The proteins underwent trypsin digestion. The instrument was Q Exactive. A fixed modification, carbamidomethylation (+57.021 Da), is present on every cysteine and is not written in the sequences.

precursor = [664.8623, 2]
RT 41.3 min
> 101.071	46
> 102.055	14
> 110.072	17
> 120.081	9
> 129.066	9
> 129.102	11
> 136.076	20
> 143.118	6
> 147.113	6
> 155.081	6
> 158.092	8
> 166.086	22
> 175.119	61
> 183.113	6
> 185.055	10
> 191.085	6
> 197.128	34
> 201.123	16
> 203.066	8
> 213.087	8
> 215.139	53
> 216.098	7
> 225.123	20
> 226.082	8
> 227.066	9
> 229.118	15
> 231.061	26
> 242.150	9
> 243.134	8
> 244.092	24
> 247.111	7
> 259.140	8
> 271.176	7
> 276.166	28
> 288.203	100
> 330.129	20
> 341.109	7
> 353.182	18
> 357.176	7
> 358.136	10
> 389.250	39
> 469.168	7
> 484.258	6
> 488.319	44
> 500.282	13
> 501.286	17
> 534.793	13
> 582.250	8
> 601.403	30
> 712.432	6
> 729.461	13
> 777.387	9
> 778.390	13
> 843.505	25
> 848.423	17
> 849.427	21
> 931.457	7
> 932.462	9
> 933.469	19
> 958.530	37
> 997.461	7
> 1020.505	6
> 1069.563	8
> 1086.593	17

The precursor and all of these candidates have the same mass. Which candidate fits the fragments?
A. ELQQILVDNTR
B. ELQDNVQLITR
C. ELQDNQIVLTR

Option C: ELQDNQIVLTR.

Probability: 99%
What each peak is:
175.119  y1
276.166  y2
389.250  y3
488.319  y4
601.403  y5
729.461  y6
843.505  y7
958.530  y8
1086.593  y9
243.134  b2
158.092  y1-NH3
259.140  y2-NH3
712.432  y6-NH3
1069.563  y9-NH3
534.793  y9-H2O^2
225.123  b2-H2O
353.182  b3-H2O
582.250  b5-H2O
102.055  a1
215.139  a2
216.098  internal-QD-CO
242.150  internal-LQ
244.092  internal-QD
357.176  internal-LQD
358.136  internal-QDN
101.071  immonium Q